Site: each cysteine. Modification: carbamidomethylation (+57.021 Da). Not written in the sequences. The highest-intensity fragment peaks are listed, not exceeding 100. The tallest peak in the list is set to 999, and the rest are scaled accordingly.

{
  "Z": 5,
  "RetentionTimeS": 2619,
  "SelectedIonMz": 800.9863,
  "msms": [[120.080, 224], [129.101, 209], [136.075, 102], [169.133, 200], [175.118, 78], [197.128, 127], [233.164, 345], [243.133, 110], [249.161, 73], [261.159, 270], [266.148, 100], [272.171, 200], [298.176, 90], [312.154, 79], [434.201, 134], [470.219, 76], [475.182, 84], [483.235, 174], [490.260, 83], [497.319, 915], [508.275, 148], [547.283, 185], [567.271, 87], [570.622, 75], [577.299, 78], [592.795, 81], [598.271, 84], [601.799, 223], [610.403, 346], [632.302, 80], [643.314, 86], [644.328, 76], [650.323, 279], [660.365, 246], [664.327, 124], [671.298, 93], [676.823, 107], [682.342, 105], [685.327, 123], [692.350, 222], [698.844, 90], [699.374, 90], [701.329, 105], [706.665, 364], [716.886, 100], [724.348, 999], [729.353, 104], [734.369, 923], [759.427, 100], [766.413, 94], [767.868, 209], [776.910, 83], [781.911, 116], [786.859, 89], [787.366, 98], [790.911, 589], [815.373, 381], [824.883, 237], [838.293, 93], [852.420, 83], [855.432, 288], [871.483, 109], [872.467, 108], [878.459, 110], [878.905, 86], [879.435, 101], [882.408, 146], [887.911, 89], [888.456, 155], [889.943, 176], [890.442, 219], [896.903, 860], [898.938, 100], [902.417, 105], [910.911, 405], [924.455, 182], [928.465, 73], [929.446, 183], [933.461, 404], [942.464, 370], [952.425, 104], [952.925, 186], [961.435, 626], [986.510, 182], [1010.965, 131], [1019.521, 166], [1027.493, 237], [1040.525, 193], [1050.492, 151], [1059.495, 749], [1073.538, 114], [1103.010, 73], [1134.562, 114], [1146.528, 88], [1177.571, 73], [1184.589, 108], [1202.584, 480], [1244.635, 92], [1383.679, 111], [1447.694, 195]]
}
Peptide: KVKLEGSEN[Deamidated]SEPPALESSPVTGDNSPSEDFM[Oxidation]DIPKPR
ID confidence: 0.98
Modifications: deamidation on N9 and oxidation on M31
Chemical formula: C170H270N44O65S
Precursor error: +1.4 ppm
Intensity explained: 68%
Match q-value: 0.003
Source protein: Transcription regulatory protein SNF2 (SNF2, P22082)
Taxon: Saccharomyces cerevisiae
Measured neutral mass: 3999.895 Da
Residues the ladder does not order: K1-E8, P26-S27, M31-D32, P34-K35
Labelled peaks:
724.35,y12^2
734.37,b14^2
497.32,y4
1059.50,y19^2
961.44,y17^2
790.91,b15^2
1202.58,b11
910.91,y16^2
933.46,b18-18^2
942.46,b18^2
706.67,y19^3
610.40,y5
855.43,b16^2
650.32,b12^2
824.88,y14^2
1027.49,y19-64^2
120.08,Imm-F
601.80,b11^2
692.35,y12-64^2
890.44,b17-17^2
767.87,y13^2
169.13,int. PV-28
272.17,y2
1447.69,y12
1040.53,b20^2
952.93,y17-17^2
986.51,b9
889.94,b17-18^2
483.24,y12^3
1019.52,y8
1050.49,y19-18^2
508.28,int. PPALE
882.41,y15^2
1010.97,y18^2
197.13,int. PV
781.91,b15-18^2
1134.56,y9
1073.54,b10
243.13,int. LE
871.48,b8
1184.59,b11-18
872.47,y7
952.43,y17-18^2
266.15,int. PPA
898.94,b17^2
298.18,int. PVT
698.84,b13^2
1146.53,y21^2
878.91,y16-64^2
592.80,b11-18^2
632.30,y10^2
175.12,y1
570.62,b16^3
1103.01,y20^2
249.16,y4^2

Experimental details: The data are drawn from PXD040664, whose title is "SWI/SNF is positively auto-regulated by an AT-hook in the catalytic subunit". The sample was sourced from Saccharomyces cerevisiae. Sample conditions: material: purified SWI/SNF complex bound to nucleosomes; treatment: BS3 crosslinking; dose: 115 uM BS3; time: 2 h crosslinking. For digestion, trypsin was used. The peptide ions were fragmented by HCD; the mass spectrometer was LTQ Orbitrap Elite.